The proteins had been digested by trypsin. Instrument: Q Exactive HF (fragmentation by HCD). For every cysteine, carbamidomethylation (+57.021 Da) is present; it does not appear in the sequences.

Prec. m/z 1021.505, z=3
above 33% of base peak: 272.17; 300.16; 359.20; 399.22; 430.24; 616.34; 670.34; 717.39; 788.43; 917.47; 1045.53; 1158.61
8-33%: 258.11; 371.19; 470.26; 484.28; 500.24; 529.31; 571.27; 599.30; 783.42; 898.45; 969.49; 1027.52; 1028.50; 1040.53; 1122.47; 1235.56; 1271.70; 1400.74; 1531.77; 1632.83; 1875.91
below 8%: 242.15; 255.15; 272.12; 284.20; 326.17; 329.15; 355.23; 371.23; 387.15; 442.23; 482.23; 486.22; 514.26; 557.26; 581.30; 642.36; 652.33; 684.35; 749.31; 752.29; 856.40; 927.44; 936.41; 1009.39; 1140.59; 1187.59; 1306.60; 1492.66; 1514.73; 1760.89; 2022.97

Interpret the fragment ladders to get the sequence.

The precursor, m/z 1021.505 with charge state 3+, has neutral mass 3061.493 Da.

Here is the y series, read from the C-terminus and starting from water plus a proton (19.018):
y2 272.17: +253.15 = possibly P + R
y3 359.20: +87.03 = S
y4 430.24: +71.04 = A
y5 529.31: +99.07 = V
y6 616.34: +87.03 = S
y7 717.39: +101.05 = T
y8 788.43: +71.04 = A
y9 917.47: +129.04 = E
y10 1045.53: +128.06 = Q
y11 1158.61: +113.08 = L/I
y12 1271.70: +113.09 = L/I
y13 1400.74: +129.04 = E
y14 1531.77: +131.03 = M
y15 1632.83: +101.06 = T
y16 1760.89: +128.06 = Q
y17 1875.91: +115.02 = D
y18 2022.97: +147.06 = F
Interval from the last y ion to the full peptide (MH+): 1039.53 = an unread stretch

b series from the N-terminal end, starting value H+ (1.007):
b(n) 300.16: +299.15 = possibly L/I + W
b(n) 399.22: +99.06 = V
b(n) 470.26: +71.04 = A
b(n) 599.30: +129.04 = E
b(n) 670.34: +71.04 = A
b(n) 783.42: +113.08 = L/I
b(n) 898.45: +115.03 = D
b(n) 969.49: +71.04 = A
b(n) 1040.53: +71.04 = A
b(n) 1187.59: +147.06 = F

These steps get as far as {299.15}VAEALDAAFDQTMELLQEATSVAS{253.15}, leaving the gaps open. I and L are not distinguished.

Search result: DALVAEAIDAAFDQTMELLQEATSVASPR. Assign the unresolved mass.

299.15 Da is DAL, whose residues add up to 299.148.
253.15 Da is PR, whose residues add up to 253.154.
Calculated mass 3061.491 Da; observed 3061.493 Da.

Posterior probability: 0.99
Explained peaks: 242.15 [int. LQ], 255.15 [y2-NH3], 258.11 [int. QE], 272.12 [int. AEA], 272.17 [y2], 284.20 [int. ALV], 300.16 [b3], 329.15 [int. QEA], 355.23 [int. LLQ], 359.20 [y3], 371.19 [int. LQE], 371.23 [a4], 399.22 [b4], 430.24 [y4], 442.23 [int. LQEA], 470.26 [b5], 484.28 [int. ELLQ], 514.26 [y10-H2O^2], 529.31 [y5], 581.30 [b6-H2O], 599.30 [b6], 616.34 [y6], 652.33 [b7-H2O], 670.34 [b7], 717.39 [y7], 783.42 [b8], 788.43 [y8], 898.45 [b9], 917.47 [y9], 969.49 [b10], 1027.52 [y10-H2O], 1028.50 [y10-NH3], 1040.53 [b11], 1045.53 [y10], 1140.59 [y11-H2O], 1158.61 [y11], 1187.59 [b12], 1271.70 [y12], 1400.74 [y13], 1531.77 [y14], 1632.83 [y15], 1760.89 [y16], 1875.91 [y17], 2022.97 [y18]